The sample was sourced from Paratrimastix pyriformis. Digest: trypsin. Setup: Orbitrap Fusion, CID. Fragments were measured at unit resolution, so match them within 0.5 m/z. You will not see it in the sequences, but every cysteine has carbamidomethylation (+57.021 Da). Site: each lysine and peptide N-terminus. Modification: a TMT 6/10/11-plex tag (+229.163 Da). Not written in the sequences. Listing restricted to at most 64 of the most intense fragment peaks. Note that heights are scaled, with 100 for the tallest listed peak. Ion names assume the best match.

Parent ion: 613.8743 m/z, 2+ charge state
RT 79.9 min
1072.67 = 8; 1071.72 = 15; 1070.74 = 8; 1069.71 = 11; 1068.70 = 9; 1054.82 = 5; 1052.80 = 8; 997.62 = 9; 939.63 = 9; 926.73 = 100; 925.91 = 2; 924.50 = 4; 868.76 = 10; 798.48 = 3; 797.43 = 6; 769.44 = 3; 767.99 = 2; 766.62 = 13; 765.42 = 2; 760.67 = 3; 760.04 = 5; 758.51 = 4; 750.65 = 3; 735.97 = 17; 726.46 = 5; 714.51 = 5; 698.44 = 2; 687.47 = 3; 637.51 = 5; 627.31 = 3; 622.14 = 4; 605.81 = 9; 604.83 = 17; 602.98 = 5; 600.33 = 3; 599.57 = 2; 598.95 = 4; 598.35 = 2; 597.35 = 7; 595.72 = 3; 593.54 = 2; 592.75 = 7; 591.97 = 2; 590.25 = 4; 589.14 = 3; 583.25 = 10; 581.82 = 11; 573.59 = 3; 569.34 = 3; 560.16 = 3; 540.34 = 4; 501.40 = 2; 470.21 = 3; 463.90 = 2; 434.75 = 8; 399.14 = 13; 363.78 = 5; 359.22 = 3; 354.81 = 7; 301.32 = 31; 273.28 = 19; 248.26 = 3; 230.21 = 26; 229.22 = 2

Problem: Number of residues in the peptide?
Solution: Its length is 11 residues.

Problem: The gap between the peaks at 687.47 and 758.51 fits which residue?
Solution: The gap is 71.04, which matches alanine (A), residue mass 71.04.

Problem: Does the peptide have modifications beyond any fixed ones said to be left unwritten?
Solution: Nope.

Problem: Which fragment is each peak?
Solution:
- y3, 359.22
- y5, 501.40
- y7, 687.47
- y8, 758.51
- y10, 926.73
- b1, 301.32
- b4, 540.34
- b6, 726.46
- b8, 868.76
- b9, 939.63
- b10, 1052.80
- a1, 273.28
- prec-18^2, 604.83

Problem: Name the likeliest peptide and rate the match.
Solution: APAASVAAALR
Probability correct: 99%
Alternative assignments: none

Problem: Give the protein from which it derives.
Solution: Conserved oligomeric Golgi complex subunit 1 (COG1) (PAPYR_441, A0ABQ8V0K5), residues 240 to 250.

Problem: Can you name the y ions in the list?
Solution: y3, y5, y7, y8 and y10.